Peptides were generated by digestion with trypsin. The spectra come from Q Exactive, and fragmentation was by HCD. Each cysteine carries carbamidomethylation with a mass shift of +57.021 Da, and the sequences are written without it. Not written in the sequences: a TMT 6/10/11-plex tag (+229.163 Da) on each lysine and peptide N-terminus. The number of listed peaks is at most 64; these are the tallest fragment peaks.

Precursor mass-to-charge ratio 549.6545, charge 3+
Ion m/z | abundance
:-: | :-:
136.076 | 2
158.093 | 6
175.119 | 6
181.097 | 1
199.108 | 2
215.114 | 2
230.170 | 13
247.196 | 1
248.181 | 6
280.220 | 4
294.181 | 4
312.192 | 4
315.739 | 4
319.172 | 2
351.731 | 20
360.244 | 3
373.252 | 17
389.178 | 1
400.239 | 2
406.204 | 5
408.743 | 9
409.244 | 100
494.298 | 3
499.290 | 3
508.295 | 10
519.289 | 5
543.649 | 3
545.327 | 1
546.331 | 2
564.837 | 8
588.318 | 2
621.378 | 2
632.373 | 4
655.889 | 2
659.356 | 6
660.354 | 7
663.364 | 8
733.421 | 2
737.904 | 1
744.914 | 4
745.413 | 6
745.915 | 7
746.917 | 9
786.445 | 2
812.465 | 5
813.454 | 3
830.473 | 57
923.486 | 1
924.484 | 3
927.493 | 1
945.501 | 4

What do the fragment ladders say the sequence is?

Since the precursor at m/z 549.6545 has charge 3+, its neutral mass is 1645.942 Da.

Beginning at water plus a proton (19.018), read the y ions from the C-terminus:
y1 175.119: +156.101 = R
y3 319.172: +144.053 = tentatively G + S, order unknown
y4 406.204: +87.032 = S
y5 519.289: +113.085 = L/I
y6 632.373: +113.084 = L/I
y7 733.421: +101.048 = T
y8 830.473: +97.052 = P
y9 945.501: +115.028 = D
The gap from the last y ion to the whole peptide (MH+) is 701.45, which corresponds to tentatively D + K(+229.16), after taking off the terminal +229.16, order unknown

That gives (701.45 Da)DPTLLS(144.053 Da)R; these steps do not settle the rest. Leu and Ile weigh the same, so both are written L.

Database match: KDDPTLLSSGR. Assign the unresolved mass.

701.45: [TMT6plex]-K[TMT6plex]D, 701.448 by calculation
144.053: SG, 144.053 by calculation
Whole peptide: calculated 1645.940 Da, measured 1645.942.

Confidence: 0.99
Assigned peaks:
y1-NH3: 158.093
y1: 175.119
internal PT-H2O: 181.097
internal PT: 199.108
y2-NH3: 215.114
whole tag: 230.170
internal PTL-H2O: 294.181
internal PTL: 312.192
y3: 319.172
b2^2: 351.731
y4-NH3: 389.178
b3-H2O^2: 400.239
y4: 406.204
b3^2: 409.244
b5-H2O^2: 499.290
b5^2: 508.295
y5: 519.289
prec-H2O^3: 543.649
b6^2: 564.837
b7^2: 621.378
y6: 632.373
b8-H2O^2: 655.889
y7: 733.421
y8-H2O: 812.465
y8-NH3: 813.454
y8: 830.473
y9-H2O: 927.493
y9: 945.501